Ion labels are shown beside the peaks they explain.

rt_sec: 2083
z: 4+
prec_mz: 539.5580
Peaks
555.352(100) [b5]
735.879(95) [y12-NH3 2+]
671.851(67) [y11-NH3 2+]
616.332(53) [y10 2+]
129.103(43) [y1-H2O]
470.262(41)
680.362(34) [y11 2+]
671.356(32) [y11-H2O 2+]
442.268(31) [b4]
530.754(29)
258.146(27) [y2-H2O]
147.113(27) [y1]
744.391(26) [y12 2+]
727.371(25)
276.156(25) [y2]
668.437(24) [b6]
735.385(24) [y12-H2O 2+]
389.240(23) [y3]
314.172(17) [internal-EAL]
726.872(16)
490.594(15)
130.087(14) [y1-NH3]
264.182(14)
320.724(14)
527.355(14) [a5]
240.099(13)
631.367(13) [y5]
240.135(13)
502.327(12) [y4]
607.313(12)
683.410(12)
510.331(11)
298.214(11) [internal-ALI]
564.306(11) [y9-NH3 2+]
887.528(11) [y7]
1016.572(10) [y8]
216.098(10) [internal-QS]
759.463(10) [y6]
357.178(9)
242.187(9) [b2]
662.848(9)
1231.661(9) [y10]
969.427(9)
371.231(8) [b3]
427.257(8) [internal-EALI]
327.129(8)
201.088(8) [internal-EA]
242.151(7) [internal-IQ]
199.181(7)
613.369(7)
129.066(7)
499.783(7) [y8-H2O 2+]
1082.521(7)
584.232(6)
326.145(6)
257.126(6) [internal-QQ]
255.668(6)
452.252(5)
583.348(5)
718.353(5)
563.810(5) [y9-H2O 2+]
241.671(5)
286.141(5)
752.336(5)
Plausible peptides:
- IKEALIQQSQEQKEILEK, probability 99%
Mods: none | Chemical formula: C94H163N25O32 | Error: +6.2 ppm | Explained intensity: 72% | Bonds covered: 15 of 17 | Precursor neutral mass: 2154.203 Da | Order not fixed by the main ion series: I1-K2, S9-Q10

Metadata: organism=Homo sapiens. Digestion was done with trypsin. Ions fragmented via HCD.